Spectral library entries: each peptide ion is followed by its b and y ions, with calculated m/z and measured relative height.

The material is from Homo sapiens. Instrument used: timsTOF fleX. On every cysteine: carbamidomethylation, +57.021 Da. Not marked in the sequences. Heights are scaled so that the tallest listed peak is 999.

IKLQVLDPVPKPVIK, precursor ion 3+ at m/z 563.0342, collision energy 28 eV
405.758 535 b7++
439.297 894 y8++
454.284 626 b8++
456.318 478 y4+
483.329 260 b4+
553.353 999 y10++
582.397 345 b5+
584.413 366 y5+
602.887 697 y11++
666.916 746 y12++
681.466 964 y6+
695.481 331 b6+
714.453 697 b13++
723.458 612 y13++
780.534 520 y7+
787.506 471 y14++
810.508 788 b7+
877.587 267 y8+
907.561 176 b8+
992.614 591 y9+
1006.630 436 b9+
1105.698 520 y10+

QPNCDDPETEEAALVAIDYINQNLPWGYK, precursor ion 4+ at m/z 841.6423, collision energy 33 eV
310.176 117 y2+
325.668 97 y5++
340.162 51 b3+
367.198 56 y3+
382.211 75 y6++
503.261 104 y8++
553.277 85 y4+
560.283 141 y9++
615.219 61 b5+
616.825 177 y10++
650.330 999 y5+
698.356 170 y11++
730.246 171 b6+
755.870 111 y12++
763.414 262 y6+
812.412 270 y13++
827.299 101 b7+
847.930 312 y14++
877.457 239 y7+
897.465 435 y15++
954.007 155 y16++
956.341 198 b8+
989.525 168 y17++
1005.515 207 y8+
1025.044 64 y18++
1057.389 141 b9+
1089.565 79 y19++
1119.558 360 y9+
1154.086 63 y20++
1186.432 152 b10+
1204.610 60 y21++
1232.642 112 y10+
1315.474 90 b11+
1386.511 19 b12+
1395.706 38 y11+
1457.549 25 b13+
1510.733 68 y12+
1570.633 11 b14+
1623.817 43 y13+
1669.701 102 b15+

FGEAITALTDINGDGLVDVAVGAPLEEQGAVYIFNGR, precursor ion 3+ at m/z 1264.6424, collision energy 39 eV
346.183 572 y3+
493.252 500 y4+
518.261 554 b5+
606.336 454 y5+
690.346 500 b7+
769.399 618 y6+
796.907 727 y14++
803.430 563 b8+
832.426 663 y15++
868.468 345 y7+
904.477 472 b9+
939.505 309 y8+
996.526 554 y9+
1019.504 717 b10+
1053.037 708 y20++
1102.571 672 y21++
1124.585 509 y10+
1132.589 563 b11+
1246.631 200 b12+
1253.627 481 y11+
1273.648 109 y25++
1330.669 999 y26++
1382.670 599 y12+
1444.725 672 y28++
1495.754 845 y13+

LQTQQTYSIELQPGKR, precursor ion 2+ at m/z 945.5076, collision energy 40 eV
457.288 752 y4+
471.256 292 b4+
585.347 999 y5+
698.431 539 y6+
827.473 106 y7+
863.426 239 b7+
1027.589 575 y9+

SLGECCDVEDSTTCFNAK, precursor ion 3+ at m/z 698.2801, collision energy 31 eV
370.673 327 y6++
421.197 482 y7++
464.713 534 y8++
479.261 356 y4+
522.227 454 y9++
547.218 431 b5+
639.292 735 y5+
740.340 740 y6+
822.276 517 b7+
841.387 321 y7+
921.344 999 b8+
928.419 488 y8+
946.858 316 y16++
1043.446 678 y9+
1050.387 321 b9+
1165.414 69 b10+
1172.489 264 y10+
1353.493 385 b12+